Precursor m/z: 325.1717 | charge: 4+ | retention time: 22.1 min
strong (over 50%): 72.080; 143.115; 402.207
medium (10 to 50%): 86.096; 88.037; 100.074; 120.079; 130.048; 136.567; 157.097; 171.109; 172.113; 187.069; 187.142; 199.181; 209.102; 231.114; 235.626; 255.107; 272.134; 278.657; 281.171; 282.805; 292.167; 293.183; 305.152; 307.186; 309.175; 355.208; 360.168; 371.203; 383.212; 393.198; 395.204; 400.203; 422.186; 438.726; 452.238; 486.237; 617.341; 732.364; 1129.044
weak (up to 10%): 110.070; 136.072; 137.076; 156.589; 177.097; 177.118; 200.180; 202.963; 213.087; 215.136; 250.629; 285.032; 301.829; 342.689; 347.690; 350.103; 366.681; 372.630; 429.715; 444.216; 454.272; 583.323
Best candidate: NRVEDTLSAHR, secure
Modified residues: none; Chemical formula: C52H88N20O19; Monoisotopic mass: 1296.6535 Da; Precursor error: +3.3 ppm; Matched intensity: 23%; Cleavages seen: 7 of 10
What each peak is: 72.08 (Imm-V), 86.10 (Imm-L/I), 452.24 (y4-H2O), 235.63 (y4^2), 88.04 (Imm-D), 400.20 (y7^2), 383.21 (y3), 395.20 (y10^3), 292.17 (y5^2), 156.59 (y2^2), 583.32 (y5), 342.69 (y6^2), 177.10 (b3-NH3^2), 110.07 (Imm-H)

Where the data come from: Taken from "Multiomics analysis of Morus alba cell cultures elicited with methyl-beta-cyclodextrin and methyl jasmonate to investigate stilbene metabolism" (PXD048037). The sample was obtained from Morus alba. Sample conditions: material: suspension culture cells; extract: total protein, phenol extraction, tryptic digest. Digestion of the proteins employed trypsin. Peptides were fragmented with CID and the spectra were recorded on 6550 iFunnel Q-TOF LC/MS.